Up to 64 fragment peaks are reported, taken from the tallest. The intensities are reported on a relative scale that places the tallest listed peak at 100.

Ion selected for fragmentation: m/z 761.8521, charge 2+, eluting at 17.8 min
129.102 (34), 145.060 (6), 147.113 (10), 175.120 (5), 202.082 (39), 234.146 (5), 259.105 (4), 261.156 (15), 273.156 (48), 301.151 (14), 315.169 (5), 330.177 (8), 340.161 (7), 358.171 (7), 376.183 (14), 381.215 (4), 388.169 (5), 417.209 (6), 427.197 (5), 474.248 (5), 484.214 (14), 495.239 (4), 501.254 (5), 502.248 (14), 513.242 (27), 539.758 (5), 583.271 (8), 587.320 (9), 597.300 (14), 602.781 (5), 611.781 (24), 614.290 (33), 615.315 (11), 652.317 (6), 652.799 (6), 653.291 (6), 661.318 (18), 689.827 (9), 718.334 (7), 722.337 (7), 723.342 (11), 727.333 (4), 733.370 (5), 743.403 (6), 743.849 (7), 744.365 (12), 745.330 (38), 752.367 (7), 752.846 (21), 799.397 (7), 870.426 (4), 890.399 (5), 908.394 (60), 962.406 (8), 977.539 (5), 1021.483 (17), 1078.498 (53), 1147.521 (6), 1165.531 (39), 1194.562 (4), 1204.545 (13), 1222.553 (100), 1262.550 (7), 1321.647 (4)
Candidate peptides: {"SGGVGSGLYMTHDGGK": 0.99}
Modified residues: none; Formula: C63H99N19O23S; Monoisotopic mass: 1521.6882 Da; Error: +1.0 ppm; Share of listed intensity explained: 82%; Bonds covered: 14 of 15; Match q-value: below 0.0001; From protein: Sortilin N-terminal domain-containing protein (Celly_2529, F0RIK2); Protein's organism: Cellulophaga lytica; Measured neutral mass: 1521.690 Da; Order not shown by the fragments: none
Explained peaks:
129.102 34 y1-18
145.060 6 b2
147.113 10 y1
175.120 5 ?
202.082 39 b3
234.146 5 ?
259.105 4 ?
261.156 15 y3
273.156 48 a4
301.151 14 b4
315.169 5 int(GSGL)
330.177 8 a5
340.161 7 b5-18
358.171 7 b5
376.183 14 y4
381.215 4 ?
388.169 5 ?
417.209 6 ?
427.197 5 b6-18
474.248 5 ?
484.214 14 b7-18
495.239 4 ?
501.254 5 ?
502.248 14 ?
513.242 27 y5
539.758 5 y10(2+)
583.271 8 y11(2+)
587.320 9 a8
597.300 14 b8-18
602.781 5 y12-18(2+)
611.781 24 y12(2+)
614.290 33 y6
615.315 11 b8
652.317 6 ?
652.799 6 y13-17(2+)
653.291 6 ?
661.318 18 y13(2+)
689.827 9 y14(2+)
718.334 7 y15(2+)
722.337 7 ?
723.342 11 ?
727.333 4 ?
733.370 5 ?
743.403 6 ?
743.849 7 ?
744.365 12 ?
745.330 38 y7
752.367 7 ?
752.846 21 p-18(2+)
799.397 7 ?
870.426 4 ?
890.399 5 ?
908.394 60 y8
962.406 8 ?
977.539 5 ?
1021.483 17 y9
1078.498 53 y10
1147.521 6 b12
1165.531 39 y11
1194.562 4 ?
1204.545 13 y12-18
1222.553 100 y12
1262.550 7 b13
1321.647 4 ?

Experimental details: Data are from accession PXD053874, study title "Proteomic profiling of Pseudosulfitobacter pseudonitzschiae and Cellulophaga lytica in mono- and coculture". Species in the dataset: Cellulophaga lytica and Pseudosulfitobacter pseudonitzschiae. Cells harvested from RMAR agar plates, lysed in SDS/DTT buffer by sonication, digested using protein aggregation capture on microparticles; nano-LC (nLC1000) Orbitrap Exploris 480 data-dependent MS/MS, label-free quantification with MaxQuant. Sample conditions: material: cells from agar colonies; medium: RMAR agar (1.2% agar). Enzyme: trypsin. Instrument: Orbitrap Exploris 480; fragmentation: HCD.